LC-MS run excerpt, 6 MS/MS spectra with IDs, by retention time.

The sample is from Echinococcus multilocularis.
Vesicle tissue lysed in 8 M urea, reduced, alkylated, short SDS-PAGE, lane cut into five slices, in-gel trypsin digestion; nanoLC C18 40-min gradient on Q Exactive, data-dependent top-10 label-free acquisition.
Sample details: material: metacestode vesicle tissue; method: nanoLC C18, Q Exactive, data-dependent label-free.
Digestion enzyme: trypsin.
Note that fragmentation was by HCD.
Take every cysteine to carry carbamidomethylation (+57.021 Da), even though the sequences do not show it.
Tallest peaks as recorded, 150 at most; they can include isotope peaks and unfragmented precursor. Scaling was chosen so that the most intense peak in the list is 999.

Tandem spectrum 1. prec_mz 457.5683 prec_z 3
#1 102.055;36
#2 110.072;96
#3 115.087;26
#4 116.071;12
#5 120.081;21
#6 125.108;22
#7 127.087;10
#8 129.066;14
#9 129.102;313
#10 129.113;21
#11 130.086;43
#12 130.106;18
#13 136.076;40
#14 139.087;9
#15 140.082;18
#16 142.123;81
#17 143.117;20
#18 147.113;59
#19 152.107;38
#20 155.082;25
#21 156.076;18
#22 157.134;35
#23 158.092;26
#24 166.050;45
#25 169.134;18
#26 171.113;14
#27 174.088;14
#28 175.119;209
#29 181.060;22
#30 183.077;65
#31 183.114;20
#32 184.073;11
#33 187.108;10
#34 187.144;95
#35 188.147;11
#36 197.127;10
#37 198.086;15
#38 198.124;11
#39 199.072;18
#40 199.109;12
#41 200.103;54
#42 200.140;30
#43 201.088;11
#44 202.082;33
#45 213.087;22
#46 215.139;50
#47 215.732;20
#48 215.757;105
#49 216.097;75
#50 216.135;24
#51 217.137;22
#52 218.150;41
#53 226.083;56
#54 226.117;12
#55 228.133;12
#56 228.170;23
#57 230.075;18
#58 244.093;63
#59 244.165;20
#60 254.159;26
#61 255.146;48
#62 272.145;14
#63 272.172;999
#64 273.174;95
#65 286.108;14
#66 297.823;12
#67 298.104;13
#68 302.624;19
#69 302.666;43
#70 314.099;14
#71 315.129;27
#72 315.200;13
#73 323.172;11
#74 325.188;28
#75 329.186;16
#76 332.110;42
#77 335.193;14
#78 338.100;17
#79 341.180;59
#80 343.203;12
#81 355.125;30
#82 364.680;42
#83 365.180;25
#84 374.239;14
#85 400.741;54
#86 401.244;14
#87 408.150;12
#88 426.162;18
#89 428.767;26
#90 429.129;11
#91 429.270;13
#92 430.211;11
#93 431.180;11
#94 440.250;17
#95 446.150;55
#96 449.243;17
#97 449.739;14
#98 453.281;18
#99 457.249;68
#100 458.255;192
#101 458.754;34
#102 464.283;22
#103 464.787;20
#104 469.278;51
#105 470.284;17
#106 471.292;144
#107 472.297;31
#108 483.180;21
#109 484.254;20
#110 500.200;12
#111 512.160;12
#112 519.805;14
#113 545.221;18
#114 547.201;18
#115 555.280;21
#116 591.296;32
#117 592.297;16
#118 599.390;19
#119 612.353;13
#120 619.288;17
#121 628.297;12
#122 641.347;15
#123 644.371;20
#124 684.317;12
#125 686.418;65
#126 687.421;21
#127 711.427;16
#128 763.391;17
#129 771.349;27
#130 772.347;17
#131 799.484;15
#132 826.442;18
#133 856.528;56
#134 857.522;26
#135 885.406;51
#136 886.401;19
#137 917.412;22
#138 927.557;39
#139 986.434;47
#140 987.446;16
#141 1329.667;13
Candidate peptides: {"LTNSEDVKPDPR": "99%"}
Theoretical neutral mass: 1369.6838 Da; Explained intensity: 33%
Labelled peaks: 175.12 is y1, 272.17 is y2, 484.25 is y4, 612.35 is y5, 711.43 is y6, 826.44 is y7, 215.14 is b2, 329.19 is b3, 158.09 is y1-NH3, 255.15 is y2-NH3, 197.13 is b2-H2O, 187.14 is a2, 314.10 is SED-H2O internal, 332.11 is SED internal, 431.18 is SEDV internal, 440.25 is DVKP internal, 446.15 is NSED internal, 102.06 is imm. E, 129.11 is imm. R, 188.15 is a2+i, 273.17 is y2+i

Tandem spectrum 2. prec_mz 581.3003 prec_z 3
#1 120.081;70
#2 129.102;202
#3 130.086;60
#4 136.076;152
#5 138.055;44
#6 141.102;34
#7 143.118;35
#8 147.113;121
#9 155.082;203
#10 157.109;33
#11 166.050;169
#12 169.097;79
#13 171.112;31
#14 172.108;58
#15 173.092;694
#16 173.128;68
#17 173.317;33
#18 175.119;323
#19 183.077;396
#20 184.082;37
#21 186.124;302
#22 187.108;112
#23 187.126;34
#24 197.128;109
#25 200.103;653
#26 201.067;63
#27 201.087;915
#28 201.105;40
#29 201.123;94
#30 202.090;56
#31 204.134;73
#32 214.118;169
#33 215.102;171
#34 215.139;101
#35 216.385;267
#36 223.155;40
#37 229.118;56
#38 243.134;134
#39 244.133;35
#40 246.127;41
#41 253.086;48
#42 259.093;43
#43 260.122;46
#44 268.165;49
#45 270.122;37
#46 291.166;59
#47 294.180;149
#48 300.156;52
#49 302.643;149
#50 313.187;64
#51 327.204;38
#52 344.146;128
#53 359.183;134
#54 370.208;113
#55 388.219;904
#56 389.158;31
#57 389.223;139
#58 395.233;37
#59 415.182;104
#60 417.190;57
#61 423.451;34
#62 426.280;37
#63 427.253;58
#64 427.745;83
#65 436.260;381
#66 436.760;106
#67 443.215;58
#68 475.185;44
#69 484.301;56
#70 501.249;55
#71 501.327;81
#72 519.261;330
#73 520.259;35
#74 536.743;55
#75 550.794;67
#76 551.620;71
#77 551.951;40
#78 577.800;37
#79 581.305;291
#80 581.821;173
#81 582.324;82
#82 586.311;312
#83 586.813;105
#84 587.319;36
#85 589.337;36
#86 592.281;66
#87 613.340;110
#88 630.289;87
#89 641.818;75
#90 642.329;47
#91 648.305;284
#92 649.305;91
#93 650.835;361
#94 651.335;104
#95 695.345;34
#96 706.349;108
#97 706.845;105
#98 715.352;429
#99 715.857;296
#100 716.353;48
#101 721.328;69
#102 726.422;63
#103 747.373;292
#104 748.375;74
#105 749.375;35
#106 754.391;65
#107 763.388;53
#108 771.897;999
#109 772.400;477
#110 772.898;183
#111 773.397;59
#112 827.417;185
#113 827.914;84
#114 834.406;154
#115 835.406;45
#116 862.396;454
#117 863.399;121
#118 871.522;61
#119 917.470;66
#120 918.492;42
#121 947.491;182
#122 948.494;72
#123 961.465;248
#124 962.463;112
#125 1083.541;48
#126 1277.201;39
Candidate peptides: {"AQLEEANDQIEAVRR": "99%"}
Theoretical neutral mass: 1740.8755 Da; Explained intensity: 37%
Labelled peaks: 175.12 is y1, 501.33 is y4, 436.26 is y7^2, 550.79 is y9^2, 586.31 is y10^2, 650.84 is y11^2, 715.35 is y12^2, 771.90 is y13^2, 200.10 is b2, 313.19 is b3, 157.11 is y1-H2O, 484.30 is y4-NH3, 613.34 is y5-NH3, 726.42 is y6-NH3, 427.25 is y7-H2O^2, 427.75 is y7-NH3^2, 577.80 is y10-NH3^2, 706.35 is y12-H2O^2, 763.39 is y13-NH3^2, 827.42 is y14-NH3^2, 183.08 is b2-NH3, 172.11 is a2, 443.22 is LEEA internal, 184.08 is b2-NH3+i, 201.11 is b2+i, 436.76 is y7^2+i, 586.81 is y10^2+i, 587.32 is y10^2+2i, 651.34 is y11^2+i, 706.85 is y12-H2O^2+i, 715.86 is y12^2+i, 716.35 is y12^2+2i, 772.40 is y13^2+i, 772.90 is y13^2+2i, 773.40 is y13^2+3i, 827.91 is y14-NH3^2+i
Probably co-isolated: AEVDVEMPSGK [z=2] - 147.11 is y1, 201.09 is b2, 204.13 is y2, 291.17 is y3, 300.16 is b3, 388.22 is y4, 415.18 is b4, 519.26 is y5, 648.31 is y6, 747.37 is y7, 862.40 is y8, 961.47 is y9

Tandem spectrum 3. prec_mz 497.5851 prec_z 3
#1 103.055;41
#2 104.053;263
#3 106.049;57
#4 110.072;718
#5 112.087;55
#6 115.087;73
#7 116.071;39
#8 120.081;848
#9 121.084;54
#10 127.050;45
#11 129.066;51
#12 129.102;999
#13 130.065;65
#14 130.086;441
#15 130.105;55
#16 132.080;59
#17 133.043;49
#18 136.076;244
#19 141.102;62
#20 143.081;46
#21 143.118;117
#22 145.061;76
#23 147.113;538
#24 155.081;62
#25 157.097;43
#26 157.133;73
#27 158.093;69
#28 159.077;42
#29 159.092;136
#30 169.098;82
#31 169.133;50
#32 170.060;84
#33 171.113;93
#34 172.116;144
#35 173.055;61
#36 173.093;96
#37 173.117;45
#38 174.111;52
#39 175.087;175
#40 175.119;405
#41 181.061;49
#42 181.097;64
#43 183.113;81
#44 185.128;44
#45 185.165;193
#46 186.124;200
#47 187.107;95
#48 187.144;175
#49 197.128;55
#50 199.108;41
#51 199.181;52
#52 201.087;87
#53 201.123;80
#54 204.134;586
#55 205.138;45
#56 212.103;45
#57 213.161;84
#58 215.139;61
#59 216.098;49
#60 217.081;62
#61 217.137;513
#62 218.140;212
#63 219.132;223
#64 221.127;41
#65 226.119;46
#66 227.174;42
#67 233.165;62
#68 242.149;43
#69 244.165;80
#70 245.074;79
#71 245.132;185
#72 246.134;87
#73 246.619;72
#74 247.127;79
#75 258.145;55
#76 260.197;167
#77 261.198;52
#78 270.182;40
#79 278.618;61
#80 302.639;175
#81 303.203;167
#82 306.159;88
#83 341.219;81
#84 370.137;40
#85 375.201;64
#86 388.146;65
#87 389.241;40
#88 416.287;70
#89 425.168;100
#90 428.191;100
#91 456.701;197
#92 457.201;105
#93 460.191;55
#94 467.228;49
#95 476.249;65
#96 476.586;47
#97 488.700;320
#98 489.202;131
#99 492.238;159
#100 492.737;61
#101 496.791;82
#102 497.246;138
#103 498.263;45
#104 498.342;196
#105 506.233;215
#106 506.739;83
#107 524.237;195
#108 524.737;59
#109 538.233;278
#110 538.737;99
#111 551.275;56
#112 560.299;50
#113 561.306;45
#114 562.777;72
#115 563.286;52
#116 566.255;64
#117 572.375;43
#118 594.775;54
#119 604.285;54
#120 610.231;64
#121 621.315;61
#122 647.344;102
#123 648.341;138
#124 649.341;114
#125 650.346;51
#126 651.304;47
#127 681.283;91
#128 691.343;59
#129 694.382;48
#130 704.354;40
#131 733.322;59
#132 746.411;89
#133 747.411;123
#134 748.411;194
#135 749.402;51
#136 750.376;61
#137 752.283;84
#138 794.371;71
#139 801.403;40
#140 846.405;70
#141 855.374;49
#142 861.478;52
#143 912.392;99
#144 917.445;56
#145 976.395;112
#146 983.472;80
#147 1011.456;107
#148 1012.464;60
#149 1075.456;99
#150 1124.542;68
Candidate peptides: {"HM[Oxidation]RDFTDGVLVGK": "99%"}
Theoretical neutral mass: 1489.7347 Da; Explained intensity: 39%
Labelled peaks: 147.11 is y1, 204.13 is y2, 303.20 is y3, 416.29 is y4, 572.38 is y6, 278.62 is b4^2, 460.19 is b7^2, 976.40 is b8, 488.70 is b8^2, 1075.46 is b9, 538.23 is b9^2, 594.78 is b10^2, 129.10 is y1-H2O, 130.09 is y1-NH3, 186.12 is y2-H2O, 187.11 is y2-NH3, 855.37 is b7-CH4SO, 912.39 is b8-CH4SO, 1124.54 is b10-CH4SO, 476.25 is prec-CH4SO^3, 270.18 is GVL internal, 104.05 is imm. M, 110.07 is imm. H, 112.09 is imm. R-NH3, 120.08 is imm. F, 121.08 is imm. F+i, 130.11 is y1-H2O+i, 205.14 is y2+i, 476.59 is prec-CH4SO^3+i, 489.20 is b8^2+i, 538.74 is b9^2+i

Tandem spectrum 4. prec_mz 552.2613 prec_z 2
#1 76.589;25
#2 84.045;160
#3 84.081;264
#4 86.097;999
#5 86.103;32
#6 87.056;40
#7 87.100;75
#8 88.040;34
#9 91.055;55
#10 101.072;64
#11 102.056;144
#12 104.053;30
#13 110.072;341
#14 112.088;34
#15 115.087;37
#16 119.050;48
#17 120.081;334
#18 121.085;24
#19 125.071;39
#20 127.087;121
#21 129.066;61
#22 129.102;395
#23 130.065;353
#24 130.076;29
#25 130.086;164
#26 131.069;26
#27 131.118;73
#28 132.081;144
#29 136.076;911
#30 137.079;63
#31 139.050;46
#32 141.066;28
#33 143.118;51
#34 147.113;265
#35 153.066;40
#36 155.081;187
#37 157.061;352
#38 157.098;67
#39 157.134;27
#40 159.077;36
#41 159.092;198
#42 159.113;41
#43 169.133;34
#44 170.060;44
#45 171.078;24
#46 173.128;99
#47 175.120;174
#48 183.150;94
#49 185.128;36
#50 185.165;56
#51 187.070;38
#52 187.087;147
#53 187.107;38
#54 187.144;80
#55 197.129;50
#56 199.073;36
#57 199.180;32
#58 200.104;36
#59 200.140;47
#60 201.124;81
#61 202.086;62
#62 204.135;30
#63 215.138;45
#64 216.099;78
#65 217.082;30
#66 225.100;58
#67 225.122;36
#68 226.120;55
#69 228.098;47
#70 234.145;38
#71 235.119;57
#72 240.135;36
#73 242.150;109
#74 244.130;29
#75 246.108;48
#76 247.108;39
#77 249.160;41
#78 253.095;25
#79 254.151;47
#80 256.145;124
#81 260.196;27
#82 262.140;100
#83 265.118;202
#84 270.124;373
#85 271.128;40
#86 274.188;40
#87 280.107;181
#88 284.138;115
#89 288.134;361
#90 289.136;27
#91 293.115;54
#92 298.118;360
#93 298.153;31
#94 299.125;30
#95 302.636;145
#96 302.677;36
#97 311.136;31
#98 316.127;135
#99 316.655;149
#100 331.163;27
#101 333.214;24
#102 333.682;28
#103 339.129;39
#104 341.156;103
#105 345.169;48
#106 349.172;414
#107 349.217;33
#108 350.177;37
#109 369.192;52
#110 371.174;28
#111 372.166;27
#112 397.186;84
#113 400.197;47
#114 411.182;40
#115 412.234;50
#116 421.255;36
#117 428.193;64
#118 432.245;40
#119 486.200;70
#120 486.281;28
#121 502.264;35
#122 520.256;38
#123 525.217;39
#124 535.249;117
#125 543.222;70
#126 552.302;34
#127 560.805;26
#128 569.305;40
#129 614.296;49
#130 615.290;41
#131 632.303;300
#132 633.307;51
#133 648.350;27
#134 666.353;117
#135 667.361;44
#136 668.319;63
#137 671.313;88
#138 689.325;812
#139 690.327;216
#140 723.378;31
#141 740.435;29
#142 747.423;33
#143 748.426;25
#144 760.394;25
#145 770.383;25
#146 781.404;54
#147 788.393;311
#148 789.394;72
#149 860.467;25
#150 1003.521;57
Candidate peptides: {"EWVGPWSDK": "99%"}
Theoretical neutral mass: 1102.5084 Da; Explained intensity: 37%
Labelled peaks: 147.11 is y1, 262.14 is y2, 349.17 is y3, 535.25 is y4, 632.30 is y5, 316.66 is y5^2, 689.33 is y6, 345.17 is y6^2, 788.39 is y7, 316.13 is b2, 129.10 is y1-H2O, 130.09 is y1-NH3, 244.13 is y2-H2O, 331.16 is y3-H2O, 614.30 is y5-H2O, 671.31 is y6-H2O, 770.38 is y7-H2O, 298.12 is b2-H2O, 397.19 is b3-H2O, 102.06 is a1, 288.13 is a2, 254.15 is VGP internal, 428.19 is GPWS internal, 486.20 is PWSD internal, 84.05 is imm. E-H2O, 84.08 is imm. K-NH3, 88.04 is imm. D, 159.09 is imm. W, 289.14 is a2+i, 299.13 is b2-H2O+i, 350.18 is y3+i, 633.31 is y5+i, 690.33 is y6+i, 789.39 is y7+i

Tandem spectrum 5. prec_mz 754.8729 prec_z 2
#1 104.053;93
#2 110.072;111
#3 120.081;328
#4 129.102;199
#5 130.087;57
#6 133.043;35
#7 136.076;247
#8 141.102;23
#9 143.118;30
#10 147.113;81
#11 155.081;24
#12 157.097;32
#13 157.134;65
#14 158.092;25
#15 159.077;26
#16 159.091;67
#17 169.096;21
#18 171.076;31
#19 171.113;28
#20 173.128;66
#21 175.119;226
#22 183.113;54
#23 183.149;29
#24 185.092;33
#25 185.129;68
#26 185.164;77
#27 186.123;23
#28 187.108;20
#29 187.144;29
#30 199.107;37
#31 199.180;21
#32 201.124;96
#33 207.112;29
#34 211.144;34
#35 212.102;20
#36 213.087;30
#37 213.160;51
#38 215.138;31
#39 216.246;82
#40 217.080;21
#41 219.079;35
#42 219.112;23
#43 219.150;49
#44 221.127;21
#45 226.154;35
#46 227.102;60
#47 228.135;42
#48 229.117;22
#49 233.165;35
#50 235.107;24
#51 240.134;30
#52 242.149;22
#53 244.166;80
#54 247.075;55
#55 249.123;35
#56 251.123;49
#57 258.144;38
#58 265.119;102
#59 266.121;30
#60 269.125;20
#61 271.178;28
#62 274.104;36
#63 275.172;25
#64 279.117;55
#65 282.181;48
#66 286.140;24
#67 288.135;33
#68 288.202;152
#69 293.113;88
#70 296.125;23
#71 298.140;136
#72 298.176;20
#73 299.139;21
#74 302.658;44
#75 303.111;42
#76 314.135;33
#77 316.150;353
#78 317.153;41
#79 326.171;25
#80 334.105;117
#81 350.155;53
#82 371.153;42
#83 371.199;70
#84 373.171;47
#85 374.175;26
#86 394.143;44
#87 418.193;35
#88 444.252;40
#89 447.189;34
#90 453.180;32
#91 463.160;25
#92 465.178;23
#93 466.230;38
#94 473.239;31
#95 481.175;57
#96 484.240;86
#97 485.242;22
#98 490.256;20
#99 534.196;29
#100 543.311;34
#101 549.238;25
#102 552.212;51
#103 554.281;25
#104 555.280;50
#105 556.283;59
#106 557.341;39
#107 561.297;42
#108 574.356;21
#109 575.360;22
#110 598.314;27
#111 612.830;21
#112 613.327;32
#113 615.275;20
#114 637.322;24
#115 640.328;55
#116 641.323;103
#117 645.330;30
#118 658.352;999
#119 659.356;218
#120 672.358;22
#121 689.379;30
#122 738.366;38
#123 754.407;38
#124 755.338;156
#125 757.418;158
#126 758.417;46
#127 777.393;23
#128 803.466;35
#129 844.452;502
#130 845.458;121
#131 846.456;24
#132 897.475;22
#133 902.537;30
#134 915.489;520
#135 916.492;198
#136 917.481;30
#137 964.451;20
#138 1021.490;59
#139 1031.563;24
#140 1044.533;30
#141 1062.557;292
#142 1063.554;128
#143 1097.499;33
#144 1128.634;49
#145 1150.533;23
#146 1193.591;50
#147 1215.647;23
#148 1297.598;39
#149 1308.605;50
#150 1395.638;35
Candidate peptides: {"ISDMFASVPGSEIR": "99%"}
Theoretical neutral mass: 1507.7341 Da; Explained intensity: 58%
Labelled peaks: 175.12 is y1, 288.20 is y2, 561.30 is y5, 658.35 is y6, 757.42 is y7, 844.45 is y8, 915.49 is y9, 1062.56 is y10, 1193.59 is y11, 201.12 is b2, 316.15 is b3, 447.19 is b4, 158.09 is y1-NH3, 271.18 is y2-NH3, 641.32 is y6-NH3, 897.48 is y9-H2O, 183.11 is b2-H2O, 298.14 is b3-H2O, 173.13 is a2, 155.08 is PG internal, 159.08 is AS internal, 169.10 is SV-H2O internal, 187.11 is SV internal, 217.08 is SE internal, 219.08 is DM-CO internal, 219.11 is FA internal, 240.13 is ASV-H2O internal, 247.08 is DM internal, 251.12 is MF-CO internal, 258.14 is ASV internal, 274.10 is GSE internal, 279.12 is MF internal, 334.11 is SDM internal, 350.16 is MFA internal, 371.15 is PGSE internal, 394.14 is DMF internal, 465.18 is DMFA internal, 481.18 is SDMF internal, 484.24 is PGSEI internal, 104.05 is imm. M, 120.08 is imm. F, 317.15 is b3+i, 485.24 is PGSEI internal+i, 659.36 is y6+i, 758.42 is y7+i, 845.46 is y8+i, 846.46 is y8+2i, 916.49 is y9+i, 1063.55 is y10+i
Probably co-isolated: IVFEGYEDLPTAR [z=2] - 213.16 is b2, 444.25 is y4, 557.34 is y5, 1021.49 is y9, 1150.53 is y10, 1297.60 is y11

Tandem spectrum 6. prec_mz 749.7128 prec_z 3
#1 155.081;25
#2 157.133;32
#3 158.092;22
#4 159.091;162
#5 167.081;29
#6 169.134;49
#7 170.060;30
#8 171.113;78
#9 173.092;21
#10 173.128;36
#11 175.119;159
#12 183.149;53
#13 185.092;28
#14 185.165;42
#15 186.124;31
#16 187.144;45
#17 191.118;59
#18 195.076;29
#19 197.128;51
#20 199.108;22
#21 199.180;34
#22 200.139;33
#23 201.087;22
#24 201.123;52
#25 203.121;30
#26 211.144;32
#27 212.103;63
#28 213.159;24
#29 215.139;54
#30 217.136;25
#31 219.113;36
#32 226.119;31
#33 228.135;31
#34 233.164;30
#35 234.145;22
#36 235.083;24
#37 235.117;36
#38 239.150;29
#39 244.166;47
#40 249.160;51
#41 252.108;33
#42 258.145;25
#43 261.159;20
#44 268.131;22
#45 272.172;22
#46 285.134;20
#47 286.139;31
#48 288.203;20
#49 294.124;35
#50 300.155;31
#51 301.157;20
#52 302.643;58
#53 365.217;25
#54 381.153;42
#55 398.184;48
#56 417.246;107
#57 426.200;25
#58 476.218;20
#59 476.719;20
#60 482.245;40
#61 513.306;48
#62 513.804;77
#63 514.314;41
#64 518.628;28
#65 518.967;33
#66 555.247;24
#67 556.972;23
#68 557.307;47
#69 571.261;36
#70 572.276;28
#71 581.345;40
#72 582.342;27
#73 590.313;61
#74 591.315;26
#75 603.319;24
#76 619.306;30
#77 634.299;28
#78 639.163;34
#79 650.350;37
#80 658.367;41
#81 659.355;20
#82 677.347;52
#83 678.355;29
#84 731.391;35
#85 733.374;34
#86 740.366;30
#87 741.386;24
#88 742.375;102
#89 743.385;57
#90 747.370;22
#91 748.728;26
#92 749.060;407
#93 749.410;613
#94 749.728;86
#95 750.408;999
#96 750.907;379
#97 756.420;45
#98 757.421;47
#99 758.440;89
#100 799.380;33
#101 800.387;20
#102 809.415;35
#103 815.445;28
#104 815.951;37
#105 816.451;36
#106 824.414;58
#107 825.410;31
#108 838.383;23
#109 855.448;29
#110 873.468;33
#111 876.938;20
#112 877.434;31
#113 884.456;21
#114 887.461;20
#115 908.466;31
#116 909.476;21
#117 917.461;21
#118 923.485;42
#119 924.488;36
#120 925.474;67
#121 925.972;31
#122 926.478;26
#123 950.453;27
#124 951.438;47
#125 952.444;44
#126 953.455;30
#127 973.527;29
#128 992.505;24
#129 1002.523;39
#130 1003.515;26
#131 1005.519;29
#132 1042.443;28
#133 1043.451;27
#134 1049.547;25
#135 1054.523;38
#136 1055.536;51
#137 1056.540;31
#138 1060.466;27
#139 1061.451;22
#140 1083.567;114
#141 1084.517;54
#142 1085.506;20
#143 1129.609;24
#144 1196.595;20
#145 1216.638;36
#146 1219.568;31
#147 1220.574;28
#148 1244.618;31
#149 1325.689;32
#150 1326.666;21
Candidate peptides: {"NPWPNVDAHSGVLLQHFGMK": "90%"}
Theoretical neutral mass: 2246.1055 Da; Explained intensity: 11%
Labelled peaks: 482.25 is y4, 619.31 is y5, 747.37 is y6, 973.53 is y8, 1129.61 is y10, 1216.64 is y11, 677.35 is y12^2, 876.94 is y16^2, 925.47 is y17^2, 212.10 is b2, 398.18 is b3, 195.08 is b2-NH3, 381.15 is b3-NH3, 742.38 is b14-NH3^2, 159.09 is imm. W, 877.43 is y16^2+i, 925.97 is y17^2+i, 926.48 is y17^2+2i